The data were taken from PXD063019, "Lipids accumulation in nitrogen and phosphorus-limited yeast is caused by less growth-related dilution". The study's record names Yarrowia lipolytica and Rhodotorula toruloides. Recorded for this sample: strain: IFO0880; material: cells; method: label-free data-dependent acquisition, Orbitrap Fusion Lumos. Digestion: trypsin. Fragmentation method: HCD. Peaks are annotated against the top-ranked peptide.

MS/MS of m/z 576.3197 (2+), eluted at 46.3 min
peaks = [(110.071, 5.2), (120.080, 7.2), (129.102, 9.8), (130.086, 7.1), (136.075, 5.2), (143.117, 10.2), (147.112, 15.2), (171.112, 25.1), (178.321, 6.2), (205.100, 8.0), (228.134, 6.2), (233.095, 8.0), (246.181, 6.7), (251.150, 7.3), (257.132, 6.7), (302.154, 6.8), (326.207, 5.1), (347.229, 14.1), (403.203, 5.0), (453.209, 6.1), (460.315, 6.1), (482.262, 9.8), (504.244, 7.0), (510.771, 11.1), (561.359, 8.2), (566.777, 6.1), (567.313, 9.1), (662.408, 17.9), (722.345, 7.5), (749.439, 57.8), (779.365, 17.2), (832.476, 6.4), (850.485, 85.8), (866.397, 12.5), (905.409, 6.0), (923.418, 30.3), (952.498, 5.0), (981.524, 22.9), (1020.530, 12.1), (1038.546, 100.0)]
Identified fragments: y1 +K 147.112 | y2 +V 246.181 | y3 +T 347.229 | y4 +I 460.315 | y5 +T 561.359 | y6 +T 662.408 | y7 +S 749.439 | y8 +T 850.485 | y9 +M 981.524 | y10 +G 1038.546 | b2 +IG 171.112 | b3 +M 302.154 | b4 +T 403.203 | y1-18 129.102 | y1-17 130.086 | y8-18 832.476 | y9-18^2 482.262 | y10-18 1020.530 | y10-18^2 510.771 | a2 143.117 | prec-18^2 567.313 | internal MT-28 205.100 | internal MT 233.095
Interpretation: IGMTSTTITVK
Match confidence: firm, 99%
Calculated mass: 1150.6268 Da; Bonds covered: 10 of 10; Observed mass: 1150.625 Da